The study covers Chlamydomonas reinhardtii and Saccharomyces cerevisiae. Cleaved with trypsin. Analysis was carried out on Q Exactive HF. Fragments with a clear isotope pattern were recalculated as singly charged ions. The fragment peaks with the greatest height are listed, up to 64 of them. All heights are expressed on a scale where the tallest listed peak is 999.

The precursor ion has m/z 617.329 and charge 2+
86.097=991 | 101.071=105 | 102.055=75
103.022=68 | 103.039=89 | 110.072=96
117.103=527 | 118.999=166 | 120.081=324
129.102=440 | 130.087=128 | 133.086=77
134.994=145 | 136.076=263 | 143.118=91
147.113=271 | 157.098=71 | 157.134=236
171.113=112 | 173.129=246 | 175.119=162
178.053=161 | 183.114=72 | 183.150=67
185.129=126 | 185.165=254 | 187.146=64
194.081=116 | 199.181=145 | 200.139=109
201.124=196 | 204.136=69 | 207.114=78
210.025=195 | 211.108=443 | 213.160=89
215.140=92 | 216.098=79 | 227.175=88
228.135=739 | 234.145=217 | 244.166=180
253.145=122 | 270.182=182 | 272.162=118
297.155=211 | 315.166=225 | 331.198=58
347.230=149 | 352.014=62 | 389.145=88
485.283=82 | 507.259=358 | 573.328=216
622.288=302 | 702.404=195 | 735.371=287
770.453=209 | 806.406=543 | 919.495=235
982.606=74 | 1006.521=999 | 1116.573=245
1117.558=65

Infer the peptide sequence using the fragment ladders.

Precursor (2+) at m/z 617.329: neutral mass 1232.643 Da.

y series | from C-terminus | start H2O + H+ (19.018):
y1 147.113: +128.095 = K
y2 234.145: +87.032 = S
y3 347.230: +113.085 = L/I
y4 507.259: +160.029 = C(+57.02)
y5 622.288: +115.029 = D
y6 735.371: +113.083 = L/I
y7 806.406: +71.035 = A
y8 919.495: +113.089 = L/I
y9 1006.521: +87.026 = S
Delta mass, final y ion to intact peptide (MH+): 227.13 = a gap consistent with A + R, or L/I + N, or Q + V

The b series is read from the N-terminus and starts from a proton (1.007):
b2 228.135: +227.128 = a gap consistent with A + R, or L/I + N, or Q + V
b3 315.166: +87.031 = S

Together the steps give <gap 227.128>SLALDC[+57.0215]LSK, with each open stretch written as its mass. Each L may be isoleucine.

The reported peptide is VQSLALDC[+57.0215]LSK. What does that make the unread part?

227.128 Da is VQ, whose residues add up to 227.127.
The peptide's calculated mass is 1232.643 Da.

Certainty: very high, 99%
Fragment ions: imm L/I 86.097, imm Q 101.071, y1-H2O 129.102, y1-NH3 130.087, y1 147.113, internal LA-CO 157.134, internal SL-CO 173.129, internal SL-H2O 183.114, internal LA 185.129, a2 200.139, internal SL 201.124, b2-NH3 211.108, internal QS 216.098, b2 228.135, y2 234.145, internal SLA 272.162, b3-H2O 297.155, b3 315.166, y3 347.230, y4 507.259, y5 622.288, y6 735.371, y7 806.406, y8 919.495, y9 1006.521, y10-H2O 1116.573, y10-NH3 1117.558